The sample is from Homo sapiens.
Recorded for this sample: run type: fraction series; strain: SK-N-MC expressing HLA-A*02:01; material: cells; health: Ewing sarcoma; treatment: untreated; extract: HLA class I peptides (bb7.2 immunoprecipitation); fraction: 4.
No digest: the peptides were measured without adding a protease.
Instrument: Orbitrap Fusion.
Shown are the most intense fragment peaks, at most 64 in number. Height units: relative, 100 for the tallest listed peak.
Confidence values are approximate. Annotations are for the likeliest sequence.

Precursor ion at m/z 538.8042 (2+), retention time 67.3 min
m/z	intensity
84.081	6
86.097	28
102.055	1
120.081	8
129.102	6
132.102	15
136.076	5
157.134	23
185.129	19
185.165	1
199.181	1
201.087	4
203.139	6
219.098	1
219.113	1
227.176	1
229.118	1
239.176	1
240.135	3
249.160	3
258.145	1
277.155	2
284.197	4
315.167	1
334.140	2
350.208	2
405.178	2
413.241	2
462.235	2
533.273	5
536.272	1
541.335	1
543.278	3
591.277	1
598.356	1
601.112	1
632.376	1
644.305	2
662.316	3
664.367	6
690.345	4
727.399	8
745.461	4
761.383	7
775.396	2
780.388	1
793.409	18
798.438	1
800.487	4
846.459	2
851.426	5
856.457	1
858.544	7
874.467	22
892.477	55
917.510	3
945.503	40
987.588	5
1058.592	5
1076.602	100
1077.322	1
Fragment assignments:
132.102 → y1 +L
203.139 → y2 +A
350.208 → y3 +F
536.272 → y5 +GE
664.367 → y6 +K
793.409 → y7 +E
892.477 → y8 +V
185.129 → b2 +AL
284.197 → b3 +V
413.241 → b4 +E
541.335 → b5 +K
598.356 → b6 +G
727.399 → b7 +E
874.467 → b8 +F
945.503 → b9 +A
775.396 → y7-H2O
856.457 → b8-H2O
157.134 → a2
917.510 → a9
1076.602 → prec
219.113 → FA internal
229.118 → VE internal
240.135 → EK-H2O internal
258.145 → EK internal
315.167 → EKG internal
334.140 → GEF internal
405.178 → GEFA internal
462.235 → KGEF internal
84.081 → immonium K-NH3
86.097 → immonium L/I
102.055 → immonium E
120.081 → immonium F
Putative peptide: ALVEKGEFAL
Match confidence: 0.99
PTMs: none
Elemental formula: C50H81N11O15
Theoretical neutral mass: 1075.5914 Da
Mass error: +2.3 ppm
Explained intensity: 81%
From protein: Centromere protein F (CENPF, P49454)
Species: Homo sapiens
Precursor neutral mass: 1075.594 Da
Residues the ladder does not order: A1-L2